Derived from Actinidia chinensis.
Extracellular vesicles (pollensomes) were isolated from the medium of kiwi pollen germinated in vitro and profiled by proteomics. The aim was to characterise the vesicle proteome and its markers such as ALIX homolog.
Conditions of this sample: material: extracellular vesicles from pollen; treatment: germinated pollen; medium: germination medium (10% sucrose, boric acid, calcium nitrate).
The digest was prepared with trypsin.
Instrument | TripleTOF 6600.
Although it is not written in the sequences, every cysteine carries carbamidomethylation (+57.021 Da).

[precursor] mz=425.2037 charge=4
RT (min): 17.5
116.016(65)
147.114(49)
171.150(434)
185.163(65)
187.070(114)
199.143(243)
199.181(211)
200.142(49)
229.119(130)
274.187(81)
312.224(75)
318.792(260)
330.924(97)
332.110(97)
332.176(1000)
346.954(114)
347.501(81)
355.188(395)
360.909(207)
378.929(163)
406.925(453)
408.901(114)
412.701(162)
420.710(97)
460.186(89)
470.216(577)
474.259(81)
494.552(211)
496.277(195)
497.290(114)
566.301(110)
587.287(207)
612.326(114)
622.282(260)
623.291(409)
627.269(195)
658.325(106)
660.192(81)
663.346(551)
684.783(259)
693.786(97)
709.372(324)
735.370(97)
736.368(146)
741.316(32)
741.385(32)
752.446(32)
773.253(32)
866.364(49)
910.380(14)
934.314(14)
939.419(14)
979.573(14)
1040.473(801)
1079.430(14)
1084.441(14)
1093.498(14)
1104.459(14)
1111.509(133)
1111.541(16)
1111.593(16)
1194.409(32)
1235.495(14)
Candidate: VVIDCATDDPDGHKR
Probability correct: 99%
Other possibilities: n/a
Chemical formula: C69H112N22O26S
Calculated monoisotopic mass: 1696.7839 Da
Error: +1.1 ppm
Share of listed intensity explained: 46%
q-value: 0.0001
From protein: ATP citrate synthase (CEY00_Acc14211, A0A2R6QR46)
Protein positions: 319-333
Taxon: Actinidia chinensis
Neutral mass: 1696.786 Da
Marked peaks: 497.290 y4 | 612.326 y5 | 709.372 y6 | 355.188 y6 2+ | 412.701 y7 2+ | 939.419 y8 | 470.216 y8 2+ | 1040.473 y9 | 347.501 y9 3+ | 1111.509 y10 | 693.786 y12 2+ | 199.143 b2 | 312.224 b3 | 587.287 b5 | 658.325 b6 | 1093.498 y10-H2O | 627.269 y11-H2O 2+ | 684.783 y12-H2O 2+ | 741.316 y13-H2O 2+ | 171.150 a2 | 229.119 int(ID) | 332.110 int(TDD) | 460.186 int(IDCA)